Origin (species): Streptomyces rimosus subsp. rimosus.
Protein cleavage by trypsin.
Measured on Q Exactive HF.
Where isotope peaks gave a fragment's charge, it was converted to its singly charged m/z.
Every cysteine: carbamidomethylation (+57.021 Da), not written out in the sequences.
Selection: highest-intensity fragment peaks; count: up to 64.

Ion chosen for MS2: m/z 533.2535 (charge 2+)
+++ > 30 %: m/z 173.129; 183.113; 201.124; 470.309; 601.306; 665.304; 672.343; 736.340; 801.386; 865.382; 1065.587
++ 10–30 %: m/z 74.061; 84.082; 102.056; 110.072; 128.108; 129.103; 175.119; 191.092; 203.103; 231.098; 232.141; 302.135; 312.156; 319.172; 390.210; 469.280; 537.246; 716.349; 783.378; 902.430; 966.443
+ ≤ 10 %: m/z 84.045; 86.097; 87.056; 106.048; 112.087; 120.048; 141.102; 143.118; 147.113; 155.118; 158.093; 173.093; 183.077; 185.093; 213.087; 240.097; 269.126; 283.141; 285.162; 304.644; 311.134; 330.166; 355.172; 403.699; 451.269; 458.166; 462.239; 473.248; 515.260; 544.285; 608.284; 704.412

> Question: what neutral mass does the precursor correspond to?
1064.492 Da. Working: subtract the proton mass 1.00728 from the m/z, then multiply by 2.

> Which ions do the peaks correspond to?
74.061 [immonium T] | 84.045 [immonium E-H2O] | 102.056 [immonium E] | 112.087 [immonium R-NH3] | 158.093 [y1-NH3] | 173.129 [a2] | 175.119 [y1] | 183.113 [b2-H2O] | 201.124 [b2] | 203.103 [int. TE-CO] | 213.087 [int. TE-H2O] | 231.098 [int. TE] | 232.141 [y2] | 269.126 [y5²⁺] | 302.135 [int. TEA] | 304.644 [y6²⁺] | 312.156 [b3-H2O] | 319.172 [y3] | 330.166 [b3] | 390.210 [y4] | 473.248 [y5-CH4SO] | 537.246 [y5] | 544.285 [y6-CH4SO] | 601.306 [y7-CH4SO] | 608.284 [y6] | 665.304 [y7] | 672.343 [y8-CH4SO] | 736.340 [y8] | 801.386 [y9-CH4SO] | 865.382 [y9] | 902.430 [y10-CH4SO]

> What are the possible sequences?
#1 VTEAGAM[Oxidation]ASGR | 99%

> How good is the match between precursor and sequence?
A theoretical m/z of 533.2533 puts the error at +0.4 ppm.

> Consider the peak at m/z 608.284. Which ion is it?
It is y6 at m/z 608.284: the last 6 residues (AMASGR), charge 1+.

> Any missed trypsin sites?
Missed cleavages: none.

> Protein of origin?
Fructose-1,6-bisphosphatase (glpX, A0ABY3YZG8), residues 28 to 38.